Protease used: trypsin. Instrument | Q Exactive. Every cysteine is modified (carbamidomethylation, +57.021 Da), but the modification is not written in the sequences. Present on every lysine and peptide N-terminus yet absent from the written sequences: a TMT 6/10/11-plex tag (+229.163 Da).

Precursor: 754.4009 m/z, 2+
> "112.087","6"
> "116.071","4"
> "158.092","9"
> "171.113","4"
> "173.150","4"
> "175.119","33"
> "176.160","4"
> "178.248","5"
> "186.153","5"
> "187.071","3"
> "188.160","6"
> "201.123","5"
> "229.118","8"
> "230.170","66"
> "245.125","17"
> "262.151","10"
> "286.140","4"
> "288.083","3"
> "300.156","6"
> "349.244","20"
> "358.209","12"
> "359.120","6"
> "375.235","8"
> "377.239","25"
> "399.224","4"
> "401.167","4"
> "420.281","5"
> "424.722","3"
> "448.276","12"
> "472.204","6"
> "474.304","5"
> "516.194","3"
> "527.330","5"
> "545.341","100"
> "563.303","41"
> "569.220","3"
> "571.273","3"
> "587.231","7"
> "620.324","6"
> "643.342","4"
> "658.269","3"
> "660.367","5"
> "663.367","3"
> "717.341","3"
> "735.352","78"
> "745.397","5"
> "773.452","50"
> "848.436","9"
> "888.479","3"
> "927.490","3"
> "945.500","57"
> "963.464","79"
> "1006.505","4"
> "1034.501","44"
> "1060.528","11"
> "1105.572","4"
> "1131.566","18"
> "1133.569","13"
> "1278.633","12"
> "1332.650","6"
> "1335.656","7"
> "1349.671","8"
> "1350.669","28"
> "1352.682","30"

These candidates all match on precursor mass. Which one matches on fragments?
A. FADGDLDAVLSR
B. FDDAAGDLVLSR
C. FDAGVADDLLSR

The answer is A. Count of matched b and y ions: 20 for A, 8 for B and 10 for C.

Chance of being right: 0.99
Ions assigned: Imm-R-NH3 = 112.087; y1-NH3 = 158.092; int AV = 171.113; y1 = 175.119; int AD = 187.071; int LS = 201.123; int DL = 229.118; tag ion = 230.170; y2-NH3 = 245.125; y2 = 262.151; int GDL = 286.140; int DGD = 288.083; int LDA = 300.156; a1 = 349.244; y3-NH3 = 358.209; int ADGD = 359.120; y3 = 375.235; b1 = 377.239; int LDAV = 399.224; int DGDL = 401.167; a2 = 420.281; b2 = 448.276; y4 = 474.304; y5-H2O = 527.330; y5 = 545.341; b3 = 563.303; b4 = 620.324; y6-NH3 = 643.342; y6 = 660.367; b5-H2O = 717.341; b5 = 735.352; parent-H2O++ = 745.397; y7 = 773.452; b6 = 848.436; y8 = 888.479; y9-H2O = 927.490; y9 = 945.500; b7 = 963.464; a8 = 1006.505; b8 = 1034.501; y10 = 1060.528; a9 = 1105.572; y11 = 1131.566; b9 = 1133.569